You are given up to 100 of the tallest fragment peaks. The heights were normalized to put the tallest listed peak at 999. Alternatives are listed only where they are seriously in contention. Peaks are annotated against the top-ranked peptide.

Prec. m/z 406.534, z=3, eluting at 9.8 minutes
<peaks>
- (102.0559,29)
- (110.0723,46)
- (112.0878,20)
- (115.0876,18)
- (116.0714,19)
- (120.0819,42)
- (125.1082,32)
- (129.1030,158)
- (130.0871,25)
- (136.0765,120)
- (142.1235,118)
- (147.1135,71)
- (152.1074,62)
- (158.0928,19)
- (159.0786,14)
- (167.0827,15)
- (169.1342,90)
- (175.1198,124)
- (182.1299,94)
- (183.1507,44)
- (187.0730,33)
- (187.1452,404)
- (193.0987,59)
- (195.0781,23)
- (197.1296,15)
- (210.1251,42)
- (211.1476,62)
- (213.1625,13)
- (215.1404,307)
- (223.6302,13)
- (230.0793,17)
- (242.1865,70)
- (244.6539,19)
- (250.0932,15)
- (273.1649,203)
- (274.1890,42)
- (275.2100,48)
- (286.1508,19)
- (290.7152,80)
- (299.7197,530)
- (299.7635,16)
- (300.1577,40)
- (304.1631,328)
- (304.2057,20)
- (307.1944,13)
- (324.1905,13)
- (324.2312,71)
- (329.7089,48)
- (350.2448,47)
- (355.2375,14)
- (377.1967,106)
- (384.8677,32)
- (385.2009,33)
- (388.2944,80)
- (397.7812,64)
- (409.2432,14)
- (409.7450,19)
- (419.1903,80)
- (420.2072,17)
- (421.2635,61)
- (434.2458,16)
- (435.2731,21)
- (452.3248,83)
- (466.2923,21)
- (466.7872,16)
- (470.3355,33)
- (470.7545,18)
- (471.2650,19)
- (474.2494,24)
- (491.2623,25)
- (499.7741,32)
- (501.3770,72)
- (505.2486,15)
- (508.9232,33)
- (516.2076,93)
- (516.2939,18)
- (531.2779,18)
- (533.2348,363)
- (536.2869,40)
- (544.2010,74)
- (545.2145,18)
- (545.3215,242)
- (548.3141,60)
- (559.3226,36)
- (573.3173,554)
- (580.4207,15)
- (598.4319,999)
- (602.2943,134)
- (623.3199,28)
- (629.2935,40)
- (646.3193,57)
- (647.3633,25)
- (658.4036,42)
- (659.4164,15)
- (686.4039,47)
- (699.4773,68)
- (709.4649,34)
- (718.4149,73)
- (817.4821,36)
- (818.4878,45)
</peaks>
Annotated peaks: 175.1198 = y1+ +R | 274.1890 = y2+ +V | 421.2635 = y3+ +F | 536.2869 = y4+ +D | 623.3199 = y5+ +S | 158.0928 = y1-NH3+ | 102.0559 = imm E | 112.0878 = imm R-NH3 | 120.0819 = imm F | 136.0765 = imm Y
Rank 1: YKESSSDFVR, probability 90%
Chemical formula: C53H80N14O19 | Calculated mass: 1216.5724 Da | Intensity explained: 7% | Cleavages seen: 5 of 9 | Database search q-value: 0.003 | Neutral mass: 1216.580 Da | Order not fixed by the main ion series: Y1-S5

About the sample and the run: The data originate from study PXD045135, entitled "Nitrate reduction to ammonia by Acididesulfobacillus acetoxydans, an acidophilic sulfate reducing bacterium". The specimen is from Acididesulfobacillus acetoxydans. Sample details: strain: DSM 29876; material: cells; medium: anoxic basal medium with glycerol and yeast extract; time: mid-exponential phase; treatment: nitrate as electron acceptor (20 mM nitrate). Protease for the digest: trypsin. MS instrument: Orbitrap Exploris 480 | fragmentation: HCD.